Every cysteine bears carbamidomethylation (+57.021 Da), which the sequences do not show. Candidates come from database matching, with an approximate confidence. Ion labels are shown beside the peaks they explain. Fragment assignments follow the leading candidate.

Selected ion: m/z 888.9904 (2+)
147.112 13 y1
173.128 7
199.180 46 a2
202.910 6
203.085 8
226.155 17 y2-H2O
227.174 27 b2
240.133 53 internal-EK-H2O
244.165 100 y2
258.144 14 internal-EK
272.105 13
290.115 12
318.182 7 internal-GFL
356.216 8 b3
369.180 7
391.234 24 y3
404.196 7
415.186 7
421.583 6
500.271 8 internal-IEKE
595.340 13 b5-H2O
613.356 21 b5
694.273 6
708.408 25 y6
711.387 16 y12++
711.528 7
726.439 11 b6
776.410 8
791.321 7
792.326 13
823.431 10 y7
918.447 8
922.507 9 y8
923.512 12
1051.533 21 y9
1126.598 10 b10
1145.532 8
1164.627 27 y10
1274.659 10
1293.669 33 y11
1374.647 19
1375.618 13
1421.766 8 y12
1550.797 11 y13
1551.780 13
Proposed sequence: IIEKEIEVDGFLFPK
Estimated probability: 99%
Calculated mass: 1775.9709 Da
Mass error: -2.6 ppm
Share of listed intensity explained: 73%
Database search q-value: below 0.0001
Source protein: Sterol 26-hydroxylase, mitochondrial (CYP27A1, Q02318)
Position in protein: 406-420
Organism: Homo sapiens
Observed mass: 1775.966 Da
Residues whose order the peaks leave open: F11-L12

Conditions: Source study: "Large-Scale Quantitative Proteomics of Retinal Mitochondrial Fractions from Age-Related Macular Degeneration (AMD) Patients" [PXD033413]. The sample under study is from Homo sapiens. Enzyme: trypsin. Instrument used: Orbitrap Fusion Lumos.